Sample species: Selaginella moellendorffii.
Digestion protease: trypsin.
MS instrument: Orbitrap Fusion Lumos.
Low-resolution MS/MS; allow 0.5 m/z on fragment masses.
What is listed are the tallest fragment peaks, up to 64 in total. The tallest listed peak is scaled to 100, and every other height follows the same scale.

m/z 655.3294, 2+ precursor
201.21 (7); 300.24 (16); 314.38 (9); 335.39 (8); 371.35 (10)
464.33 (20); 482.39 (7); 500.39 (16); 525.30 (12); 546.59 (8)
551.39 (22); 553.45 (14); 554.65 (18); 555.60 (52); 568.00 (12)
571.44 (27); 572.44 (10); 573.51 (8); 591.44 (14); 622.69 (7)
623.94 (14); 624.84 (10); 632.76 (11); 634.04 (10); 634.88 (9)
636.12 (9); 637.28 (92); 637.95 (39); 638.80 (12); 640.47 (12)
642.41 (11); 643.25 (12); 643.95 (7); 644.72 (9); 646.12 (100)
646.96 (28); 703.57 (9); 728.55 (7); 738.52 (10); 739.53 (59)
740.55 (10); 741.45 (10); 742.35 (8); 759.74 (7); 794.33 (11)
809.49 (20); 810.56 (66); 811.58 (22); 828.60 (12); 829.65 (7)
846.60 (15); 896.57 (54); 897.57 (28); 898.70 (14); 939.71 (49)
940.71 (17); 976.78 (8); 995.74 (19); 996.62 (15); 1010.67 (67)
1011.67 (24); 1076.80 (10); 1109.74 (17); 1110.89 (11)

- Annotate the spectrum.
  - 335.39: y3 +TSK
- 464.33: y4 +E
- 551.39: y5 +S
- 739.53: y7 +ST
- 810.56: y8 +A
- 939.71: y9 +E
- 1010.67: y10 +A
- 1109.74: y11 +V
- 555.60: y11²⁺
- 201.21: b2 +SL
- 300.24: b3 +V
- 371.35: b4 +A
- 500.39: b5 +E
- 571.44: b6 +A
- 759.74: b8 +ST
- 846.60: b9 +S
- 1076.80: b11 +ET
- 546.59: y11-H2O²⁺
- 482.39: b5-H2O
- 553.45: b6-H2O
- 640.47: b7-H2O
- 741.45: b8-H2O
- 828.60: b9-H2O
- 646.12: p-H2O²⁺
- 572.44: b6 isotope
- 740.55: y7 isotope
- 811.58: y8 isotope
- 829.65: b9-H2O isotope
- 940.71: y9 isotope
- 1011.67: y10 isotope
- 1110.89: y11 isotope

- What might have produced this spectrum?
  SLVAEASTSETSK
Certainty: near certain
Runners-up: none